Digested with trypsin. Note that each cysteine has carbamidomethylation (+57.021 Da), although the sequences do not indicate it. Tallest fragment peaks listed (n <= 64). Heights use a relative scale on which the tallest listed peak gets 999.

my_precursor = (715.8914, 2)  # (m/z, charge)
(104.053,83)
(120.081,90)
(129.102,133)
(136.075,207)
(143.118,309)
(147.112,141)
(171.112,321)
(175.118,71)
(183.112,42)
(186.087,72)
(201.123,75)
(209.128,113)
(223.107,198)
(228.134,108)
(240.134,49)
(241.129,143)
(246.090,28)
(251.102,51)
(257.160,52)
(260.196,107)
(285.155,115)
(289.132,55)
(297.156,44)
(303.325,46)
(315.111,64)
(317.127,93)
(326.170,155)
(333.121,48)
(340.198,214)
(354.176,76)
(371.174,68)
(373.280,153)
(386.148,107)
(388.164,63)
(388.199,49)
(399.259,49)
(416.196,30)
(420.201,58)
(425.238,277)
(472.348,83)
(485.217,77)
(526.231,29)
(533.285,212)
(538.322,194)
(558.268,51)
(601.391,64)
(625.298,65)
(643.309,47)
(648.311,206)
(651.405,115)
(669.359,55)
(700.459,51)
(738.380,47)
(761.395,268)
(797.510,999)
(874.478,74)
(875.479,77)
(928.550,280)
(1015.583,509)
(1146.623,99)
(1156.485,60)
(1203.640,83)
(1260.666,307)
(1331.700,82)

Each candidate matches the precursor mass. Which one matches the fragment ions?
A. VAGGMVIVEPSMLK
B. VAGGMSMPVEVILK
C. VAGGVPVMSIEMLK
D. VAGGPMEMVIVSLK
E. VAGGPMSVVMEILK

The peptide is VAGGMSMPVEVILK (B). Matched b and y ions per candidate: 11 for A, 18 for B, 9 for C, 9 for D and 10 for E.

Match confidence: 99%
Peaks accounted for: 104.053: imm. M, 129.102: y1-H2O, 143.118: a2, 147.112: y1, 171.112: b2, 186.087: int(AGG), 228.134: b3, 246.090: int(GGM), 257.160: a4, 260.196: y2, 285.155: b4, 317.127: int(AGGM), 326.170: int(PVE), 333.121: int(GGMS), 373.280: y3, 388.199: a5, 399.259: y7++, 416.196: b5, 425.238: int(PVEV), 472.348: y4, 485.217: b6-H2O, 538.322: int(PVEVI), 601.391: y5, 651.405: int(PVEVIL), 700.459: y6, 797.510: y7, 928.550: y8, 1015.583: y9, 1146.623: y10, 1203.640: y11, 1260.666: y12, 1331.700: y13